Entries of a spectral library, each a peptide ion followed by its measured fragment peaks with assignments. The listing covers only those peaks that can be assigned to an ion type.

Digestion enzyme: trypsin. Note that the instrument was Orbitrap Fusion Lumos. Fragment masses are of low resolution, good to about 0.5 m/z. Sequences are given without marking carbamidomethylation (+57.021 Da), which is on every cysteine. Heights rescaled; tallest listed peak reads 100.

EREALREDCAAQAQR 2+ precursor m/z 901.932
* 258.19:100 = a2
* 269.19:5 = b2-NH3
* 286.17:50 = b2
* 374.12:4 = y3
* 397.16:5 = b3-H2O
* 415.18:40 = b3
* 468.26:3 = b4-H2O
* 484.28:3 = y4-H2O
* 486.22:11 = b4
* 555.19:9 = y5-H2O
* 786.32:2 = y7-H2O
* 787.29:5 = y7-NH3
* 804.34:18 = y7
* 919.27:4 = y8
* 1317.62:2 = y11
Est. probability: 99%